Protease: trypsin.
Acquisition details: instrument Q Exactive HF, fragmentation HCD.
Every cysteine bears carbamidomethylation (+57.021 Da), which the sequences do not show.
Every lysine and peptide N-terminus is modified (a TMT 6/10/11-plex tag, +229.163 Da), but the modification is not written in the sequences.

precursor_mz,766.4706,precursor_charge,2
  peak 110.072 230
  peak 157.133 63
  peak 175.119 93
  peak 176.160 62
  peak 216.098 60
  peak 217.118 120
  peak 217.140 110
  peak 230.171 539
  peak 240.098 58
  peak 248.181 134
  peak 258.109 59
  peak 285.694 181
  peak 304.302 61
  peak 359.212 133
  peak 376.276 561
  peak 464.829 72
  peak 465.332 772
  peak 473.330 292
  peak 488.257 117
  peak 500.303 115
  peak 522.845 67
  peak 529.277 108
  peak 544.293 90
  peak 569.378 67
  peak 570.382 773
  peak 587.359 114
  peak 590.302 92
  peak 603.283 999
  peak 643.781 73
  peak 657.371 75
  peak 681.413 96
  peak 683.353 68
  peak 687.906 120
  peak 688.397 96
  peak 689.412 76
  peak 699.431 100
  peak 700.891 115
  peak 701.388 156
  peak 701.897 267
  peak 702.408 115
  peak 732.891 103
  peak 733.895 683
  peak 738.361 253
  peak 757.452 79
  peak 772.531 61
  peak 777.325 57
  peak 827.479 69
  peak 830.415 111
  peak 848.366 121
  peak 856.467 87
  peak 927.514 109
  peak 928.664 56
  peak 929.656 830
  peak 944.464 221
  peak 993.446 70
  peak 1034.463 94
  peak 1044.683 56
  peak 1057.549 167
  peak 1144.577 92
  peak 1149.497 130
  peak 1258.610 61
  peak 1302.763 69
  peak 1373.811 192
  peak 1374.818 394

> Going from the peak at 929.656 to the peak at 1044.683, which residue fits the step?
Taking the difference yields 115.027, in agreement with aspartate (D), residue mass 115.027.

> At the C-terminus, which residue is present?
K, that is, lysine.

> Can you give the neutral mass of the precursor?
(m/z − 1.00728) × 2 = 1530.927 Da.

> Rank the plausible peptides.
EEDPVKK
Chance of being right: 85%
Close rivals: n/a

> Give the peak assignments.
cleaved tag at 230.171, b1 at 359.212, y1 at 376.276, y4++ at 465.332, b2 at 488.257, y5++ at 522.845, b3 at 603.283, y4 at 929.656, y5 at 1044.683
Probable co-eluting peptide: AAQSNENLSNSQQEPPK, charge 3, m/z 767.40; its peaks: y2 at 473.330, b3 at 500.303, y3 at 570.382, y5 at 827.479, b7 at 944.464, b8 at 1057.549, b9 at 1144.577